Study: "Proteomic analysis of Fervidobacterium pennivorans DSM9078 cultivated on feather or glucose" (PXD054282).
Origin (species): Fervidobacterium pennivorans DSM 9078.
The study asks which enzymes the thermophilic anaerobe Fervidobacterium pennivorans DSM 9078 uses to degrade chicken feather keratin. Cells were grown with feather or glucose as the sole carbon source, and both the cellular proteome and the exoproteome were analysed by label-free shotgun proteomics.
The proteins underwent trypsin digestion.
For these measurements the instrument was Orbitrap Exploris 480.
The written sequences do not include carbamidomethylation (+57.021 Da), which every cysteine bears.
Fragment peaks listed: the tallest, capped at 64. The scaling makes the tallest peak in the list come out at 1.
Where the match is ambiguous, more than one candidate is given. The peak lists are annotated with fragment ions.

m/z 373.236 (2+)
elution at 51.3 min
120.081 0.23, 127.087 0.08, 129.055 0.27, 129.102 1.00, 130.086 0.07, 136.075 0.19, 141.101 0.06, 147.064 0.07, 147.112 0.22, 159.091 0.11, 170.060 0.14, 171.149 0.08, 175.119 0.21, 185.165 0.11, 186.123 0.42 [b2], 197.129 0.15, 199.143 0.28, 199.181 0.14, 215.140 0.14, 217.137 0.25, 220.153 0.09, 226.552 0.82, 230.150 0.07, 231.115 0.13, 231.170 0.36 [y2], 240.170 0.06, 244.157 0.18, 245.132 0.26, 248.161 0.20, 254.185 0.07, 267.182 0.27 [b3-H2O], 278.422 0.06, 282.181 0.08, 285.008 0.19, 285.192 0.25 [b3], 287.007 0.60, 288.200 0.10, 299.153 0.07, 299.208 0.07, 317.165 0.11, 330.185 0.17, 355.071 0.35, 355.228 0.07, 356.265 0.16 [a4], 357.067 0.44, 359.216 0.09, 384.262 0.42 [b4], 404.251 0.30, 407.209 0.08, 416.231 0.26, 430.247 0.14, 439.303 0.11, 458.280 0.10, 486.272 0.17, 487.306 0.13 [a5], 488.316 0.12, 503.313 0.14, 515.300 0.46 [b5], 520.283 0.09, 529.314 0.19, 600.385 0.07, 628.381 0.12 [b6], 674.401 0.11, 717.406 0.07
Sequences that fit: {"GKVVMLV": "95%"}
Theoretical neutral mass: 744.4568 Da
Bonds covered: 5 of 6
Protein: Monosaccharide ABC transporter substrate-binding protein, CUT2 family (Ferpe_0154, H9U9W4)
Species: Fervidobacterium pennivorans
Cleavage: one end was not made by the enzyme
Order not shown by the fragments: G1-K2